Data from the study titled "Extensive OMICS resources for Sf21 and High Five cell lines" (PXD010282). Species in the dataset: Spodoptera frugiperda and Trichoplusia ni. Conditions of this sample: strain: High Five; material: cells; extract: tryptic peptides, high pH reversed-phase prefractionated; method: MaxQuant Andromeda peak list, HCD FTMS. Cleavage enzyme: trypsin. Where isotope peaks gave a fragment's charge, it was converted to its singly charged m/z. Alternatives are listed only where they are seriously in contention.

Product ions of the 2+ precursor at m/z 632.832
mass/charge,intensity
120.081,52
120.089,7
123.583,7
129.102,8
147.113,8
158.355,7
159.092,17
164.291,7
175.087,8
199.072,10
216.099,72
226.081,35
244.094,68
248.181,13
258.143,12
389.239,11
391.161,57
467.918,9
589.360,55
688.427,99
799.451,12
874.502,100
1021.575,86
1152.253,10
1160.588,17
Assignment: NEFWVSLLEK
Match confidence: confident, 99%
Could also be: none
Molecular formula: C60H89N13O17 | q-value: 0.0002 | Observed mass: 1263.649 Da | Residues the ladder does not order: N1-E2, S6-L7, L8-E9
Marked peaks: 147.113 (y1 +K), 389.239 (y3 +LE), 589.360 (y5 +SL), 688.427 (y6 +V), 874.502 (y7 +W), 1021.575 (y8 +F), 244.094 (b2 +NE), 391.161 (b3 +F), 129.102 (y1-18), 258.143 (y2-18), 226.081 (b2-18), 216.099 (a2), 120.081 (immonium F), 159.092 (immonium W)